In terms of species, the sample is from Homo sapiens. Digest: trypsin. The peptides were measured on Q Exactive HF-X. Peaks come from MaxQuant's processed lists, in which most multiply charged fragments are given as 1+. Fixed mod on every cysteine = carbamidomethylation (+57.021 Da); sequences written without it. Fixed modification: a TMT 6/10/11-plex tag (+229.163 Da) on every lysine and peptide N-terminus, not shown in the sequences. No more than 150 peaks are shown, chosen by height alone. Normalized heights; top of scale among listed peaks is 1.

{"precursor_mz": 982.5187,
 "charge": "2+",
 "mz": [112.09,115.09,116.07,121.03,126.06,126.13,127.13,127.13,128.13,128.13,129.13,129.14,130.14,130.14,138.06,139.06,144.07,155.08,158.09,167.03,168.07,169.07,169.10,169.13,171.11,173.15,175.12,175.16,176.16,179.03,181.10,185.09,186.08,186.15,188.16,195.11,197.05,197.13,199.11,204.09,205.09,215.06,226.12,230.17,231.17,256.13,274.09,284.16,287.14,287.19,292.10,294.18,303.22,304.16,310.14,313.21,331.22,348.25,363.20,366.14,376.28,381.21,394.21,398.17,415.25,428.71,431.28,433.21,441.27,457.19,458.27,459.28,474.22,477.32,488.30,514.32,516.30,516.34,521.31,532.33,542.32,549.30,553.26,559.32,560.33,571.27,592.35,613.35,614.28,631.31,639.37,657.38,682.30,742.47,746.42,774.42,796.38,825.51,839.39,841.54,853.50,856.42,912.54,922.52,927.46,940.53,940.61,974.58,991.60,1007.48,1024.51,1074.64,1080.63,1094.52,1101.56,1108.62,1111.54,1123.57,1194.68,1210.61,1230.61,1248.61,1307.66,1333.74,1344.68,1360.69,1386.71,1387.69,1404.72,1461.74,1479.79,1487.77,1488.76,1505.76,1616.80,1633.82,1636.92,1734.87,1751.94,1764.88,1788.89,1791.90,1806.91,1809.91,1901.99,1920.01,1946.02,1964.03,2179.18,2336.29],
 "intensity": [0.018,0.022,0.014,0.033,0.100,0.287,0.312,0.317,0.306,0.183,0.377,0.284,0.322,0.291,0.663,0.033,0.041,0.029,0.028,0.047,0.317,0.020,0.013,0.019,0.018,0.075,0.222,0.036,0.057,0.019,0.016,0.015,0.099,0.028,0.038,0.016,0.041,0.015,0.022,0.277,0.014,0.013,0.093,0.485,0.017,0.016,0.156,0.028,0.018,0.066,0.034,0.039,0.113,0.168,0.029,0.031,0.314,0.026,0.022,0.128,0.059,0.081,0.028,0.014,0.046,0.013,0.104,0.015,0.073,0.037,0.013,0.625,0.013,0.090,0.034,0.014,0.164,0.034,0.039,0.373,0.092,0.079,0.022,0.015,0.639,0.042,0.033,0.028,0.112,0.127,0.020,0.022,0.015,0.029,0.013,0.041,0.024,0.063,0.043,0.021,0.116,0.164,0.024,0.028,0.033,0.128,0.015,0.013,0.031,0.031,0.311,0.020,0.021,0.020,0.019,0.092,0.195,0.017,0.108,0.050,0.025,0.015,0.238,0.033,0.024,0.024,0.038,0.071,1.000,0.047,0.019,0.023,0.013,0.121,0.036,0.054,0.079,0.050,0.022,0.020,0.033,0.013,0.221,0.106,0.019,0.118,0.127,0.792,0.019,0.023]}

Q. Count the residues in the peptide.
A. Its length is 16 residues.

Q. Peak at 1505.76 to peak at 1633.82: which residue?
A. Spacing 128.06 -> glutamine (Q), residue mass 128.06.

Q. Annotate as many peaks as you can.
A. 1404.72 = y13 | 1964.03 = prec | 560.33 = b3 | 459.28 = b2 | 230.17 = whole tag | 129.13 = reporter ion | 532.33 = a3 | 130.14 = reporter ion | 127.13 = reporter ion | 331.22 = b1 | 127.13 = reporter ion | 1024.51 = y9 | 128.13 = reporter ion | 130.14 = reporter ion | 126.13 = reporter ion | 129.14 = reporter ion | 1307.66 = y12 | 175.12 = y1 | 1111.54 = y10 | 128.13 = reporter ion | 304.16 = y2 | 856.42 = y7 | 940.53 = b7 | 631.31 = y5 | 1505.76 = y14 | 853.50 = b6 | 303.22 = a1 | 614.28 = y5-NH3 | 431.28 = a2 | 226.12 = int(PQ) | 542.32 = b3-H2O | 1108.62 = b9 | 381.21 = int(PPVS) | 549.30 = int(PPVSPA) | 441.27 = b2-H2O | 1387.69 = y13-NH3 | 825.51 = a6 | 1633.82 = y15 | 1210.61 = y11 | 839.39 = y7-NH3 | 294.18 = int(PPV) | 1386.71 = y13-H2O | 457.19 = int(PTEE) | 1616.80 = y15-NH3 | 927.46 = y8 | 1333.74 = b11 | 1007.48 = y9-NH3 | 158.09 = y1-NH3 | 922.52 = b7-H2O | 284.16 = int(PVS) | 394.21 = int(PAPQ) | 912.54 = a7 | 553.26 = int(PQPTE) | 199.11 = int(TP) | 657.38 = b4 | 1080.63 = a9 | 639.37 = b4-H2O | 1094.52 = y10-NH3 | 169.13 = int(PV-CO) | 112.09 = R-NH3 immonium | 287.14 = y2-NH3 | 171.11 = int(TP-CO) | 231.17 = whole tag M+1 | 195.11 = int(PP) | 181.10 = int(TP-H2O) | 256.13 = int(SPA) | 197.13 = int(PV) | 433.21 = y3 | 682.30 = int(PQPTEE) | 185.09 = int(SP) | 169.10 = int(PA)

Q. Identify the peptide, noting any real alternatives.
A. TQTPPVSPAPQPTEER
Certainty: 99%